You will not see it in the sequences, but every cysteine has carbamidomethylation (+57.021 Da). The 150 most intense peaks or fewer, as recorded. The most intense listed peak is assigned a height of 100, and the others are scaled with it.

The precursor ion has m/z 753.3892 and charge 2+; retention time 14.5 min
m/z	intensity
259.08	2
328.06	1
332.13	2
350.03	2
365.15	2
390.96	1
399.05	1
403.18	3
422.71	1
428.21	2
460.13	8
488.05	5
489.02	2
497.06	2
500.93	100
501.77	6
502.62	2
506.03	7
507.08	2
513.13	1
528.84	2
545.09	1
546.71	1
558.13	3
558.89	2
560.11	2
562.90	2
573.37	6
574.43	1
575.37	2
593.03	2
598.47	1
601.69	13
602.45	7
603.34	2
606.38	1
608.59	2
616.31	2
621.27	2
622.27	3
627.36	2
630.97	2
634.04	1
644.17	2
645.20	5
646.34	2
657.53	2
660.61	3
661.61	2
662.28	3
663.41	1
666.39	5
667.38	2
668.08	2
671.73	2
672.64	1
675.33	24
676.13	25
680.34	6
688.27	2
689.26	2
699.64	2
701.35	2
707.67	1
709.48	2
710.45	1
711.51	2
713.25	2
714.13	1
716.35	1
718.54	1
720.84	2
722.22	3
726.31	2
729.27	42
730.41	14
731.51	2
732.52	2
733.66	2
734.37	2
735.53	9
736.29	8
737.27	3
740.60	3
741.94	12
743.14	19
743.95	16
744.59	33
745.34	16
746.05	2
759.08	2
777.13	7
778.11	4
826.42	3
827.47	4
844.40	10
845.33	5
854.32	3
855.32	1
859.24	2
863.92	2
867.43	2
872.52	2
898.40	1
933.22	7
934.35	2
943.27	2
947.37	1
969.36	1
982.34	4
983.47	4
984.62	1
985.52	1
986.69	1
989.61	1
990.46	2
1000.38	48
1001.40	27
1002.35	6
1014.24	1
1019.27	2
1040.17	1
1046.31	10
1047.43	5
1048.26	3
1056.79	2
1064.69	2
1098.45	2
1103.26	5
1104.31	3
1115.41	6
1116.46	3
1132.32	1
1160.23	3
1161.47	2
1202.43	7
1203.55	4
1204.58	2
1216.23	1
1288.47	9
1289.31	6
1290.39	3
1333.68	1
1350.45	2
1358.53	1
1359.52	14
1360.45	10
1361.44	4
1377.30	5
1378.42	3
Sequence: GVFSDGVDRLGGQAK
P(correct): 0.99
Chemical formula: C64H104N20O22; Matched intensity: 57%; Bonds covered: 11 of 14; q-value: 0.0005; Protein match: CsgG/HfaB family protein (C0Q88_08705, A0A2A4A9R8)
Ions assigned: 403.18 y4; 460.13 y5 +G; 729.27 y7 +RL; 844.40 y8 +D; 1000.38 y10 +GV; 500.93 y10^2; 1115.41 y11 +D; 558.13 y11^2; 1202.43 y12 +S; 601.69 y12^2; 675.33 y13^2 +F; 506.03 b5; 662.28 b7 +GV; 777.13 b8 +D; 933.22 b9 +R; 1046.31 b10 +L; 1288.47 b13 +GGQ; 1359.52 b14 +A; 982.34 y10-H2O; 983.47 y10-NH3; 488.05 b5-H2O; 644.17 b7-H2O; 744.59 precursor-H2O^2; 489.02 b5-H2O M+1; 507.08 b5 M+1; 663.41 b7 M+1; 730.41 y7 M+1; 778.11 b8 M+1; 845.33 y8 M+1; 934.35 b9 M+1; 984.62 y10-NH3 M+1; 1001.40 y10 M+1; 1047.43 b10 M+1; 1116.46 y11 M+1; 1203.55 y12 M+1; 1289.31 b13 M+1; 1360.45 b14 M+1

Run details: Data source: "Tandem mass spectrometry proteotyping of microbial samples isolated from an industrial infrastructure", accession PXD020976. The peptides come from proteins digested with trypsin. These spectra were measured on LTQ Orbitrap. Fragment m/z values are accurate only to about 0.5.